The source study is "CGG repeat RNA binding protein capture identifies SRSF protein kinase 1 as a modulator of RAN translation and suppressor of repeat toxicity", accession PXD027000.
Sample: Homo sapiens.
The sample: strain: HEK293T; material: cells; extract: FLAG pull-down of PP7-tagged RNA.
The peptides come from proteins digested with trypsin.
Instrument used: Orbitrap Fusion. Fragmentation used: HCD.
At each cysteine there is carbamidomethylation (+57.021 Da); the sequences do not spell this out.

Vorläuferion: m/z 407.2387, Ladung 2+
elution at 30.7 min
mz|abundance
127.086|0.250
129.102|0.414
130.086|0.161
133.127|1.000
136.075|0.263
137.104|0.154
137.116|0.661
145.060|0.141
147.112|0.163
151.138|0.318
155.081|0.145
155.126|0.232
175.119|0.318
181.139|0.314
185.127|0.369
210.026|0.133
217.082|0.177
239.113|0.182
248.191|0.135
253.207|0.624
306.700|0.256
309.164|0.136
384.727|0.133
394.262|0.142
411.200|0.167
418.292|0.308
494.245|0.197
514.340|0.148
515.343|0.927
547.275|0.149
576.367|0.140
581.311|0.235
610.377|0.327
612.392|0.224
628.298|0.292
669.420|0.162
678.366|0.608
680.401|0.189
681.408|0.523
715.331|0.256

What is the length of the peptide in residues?
Number of residues: 8.

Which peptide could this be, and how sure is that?
  SGGPPPK[Label:13C(6)15N(2)]R[Label:13C(6)15N(4)] [firm]

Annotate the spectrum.
515.343 (y4), 185.127 (y1), 418.292 (y3), 306.700 (y5^2), 612.392 (y5), 669.420 (y6), 145.060 (b2)

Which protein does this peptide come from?
RNA-binding motif protein, X chromosome (RBMX, P38159), residues 157 to 164.

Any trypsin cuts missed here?
Zero missed sites.

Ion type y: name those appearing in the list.
y1, y3, y4, y5 and y6.

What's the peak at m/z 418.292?
The peak at m/z 418.292 is assigned to y3, which represents the last 3 residues (PKR), charge 1+.